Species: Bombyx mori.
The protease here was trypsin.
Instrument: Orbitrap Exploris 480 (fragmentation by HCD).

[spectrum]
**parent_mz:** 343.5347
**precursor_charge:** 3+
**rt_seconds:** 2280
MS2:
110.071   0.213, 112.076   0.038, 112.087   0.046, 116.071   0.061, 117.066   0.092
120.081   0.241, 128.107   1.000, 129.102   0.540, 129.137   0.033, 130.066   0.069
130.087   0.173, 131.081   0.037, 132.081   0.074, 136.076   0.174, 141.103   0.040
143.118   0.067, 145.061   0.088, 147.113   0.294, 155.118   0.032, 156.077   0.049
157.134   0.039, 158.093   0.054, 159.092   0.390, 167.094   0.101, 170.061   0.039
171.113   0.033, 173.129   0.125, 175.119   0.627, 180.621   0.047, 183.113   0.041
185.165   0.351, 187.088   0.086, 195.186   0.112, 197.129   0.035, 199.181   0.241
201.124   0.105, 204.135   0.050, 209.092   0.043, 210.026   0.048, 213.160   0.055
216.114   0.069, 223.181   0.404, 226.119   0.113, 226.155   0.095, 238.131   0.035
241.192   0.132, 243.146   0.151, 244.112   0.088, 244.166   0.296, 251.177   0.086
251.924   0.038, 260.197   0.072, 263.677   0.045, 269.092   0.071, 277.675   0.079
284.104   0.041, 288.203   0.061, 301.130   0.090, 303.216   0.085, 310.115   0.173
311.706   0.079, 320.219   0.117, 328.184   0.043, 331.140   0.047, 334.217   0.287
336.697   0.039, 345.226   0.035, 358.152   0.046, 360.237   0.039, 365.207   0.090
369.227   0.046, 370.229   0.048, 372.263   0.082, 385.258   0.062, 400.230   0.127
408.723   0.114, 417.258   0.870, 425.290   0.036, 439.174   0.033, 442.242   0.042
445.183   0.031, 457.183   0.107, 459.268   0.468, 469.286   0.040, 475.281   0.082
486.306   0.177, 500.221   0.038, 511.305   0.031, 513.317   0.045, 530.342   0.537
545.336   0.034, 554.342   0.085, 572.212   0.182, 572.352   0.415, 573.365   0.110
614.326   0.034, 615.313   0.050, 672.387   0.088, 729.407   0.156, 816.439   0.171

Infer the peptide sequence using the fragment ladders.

The neutral mass calculated from the precursor m/z 343.5347 and charge 3+ is 1027.582 Da.

y series, read from the C-terminus, beginning at water plus a proton (19.018):
y1 147.113: +128.095 = K
y2 244.166: +97.053 = P
y3 372.263: +128.097 = K
y4 486.306: +114.043 = N
y5 672.387: +186.081 = W
y6 729.407: +57.020 = G
y7 816.439: +87.032 = S
Remaining mass between the last y ion and MH+: 212.15 = perhaps L/I + V (order unknown)

The steps fix {212.15}SGWNKPK, where a mass stands for residues that they leave open.

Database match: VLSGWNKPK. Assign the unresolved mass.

Gap 212.15 -> VL (212.152)
Calculated mass 1027.581 Da; observed 1027.582 Da.

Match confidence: 99%
Interpreted peaks:
129.102 → y(1)-18
159.092 → immonium W
185.165 → a(2)
244.166 → y(2)
147.113 → y(1)
486.306 → y(4)
130.087 → y(1)-17
816.439 → y(7)
729.407 → y(6)
408.723 → y(7)^2+
226.155 → y(2)-18
365.207 → y(6)^2+
672.387 → y(5)
372.263 → y(3)
213.160 → b(2)
328.184 → y(5)-17^2+
336.697 → y(5)^2+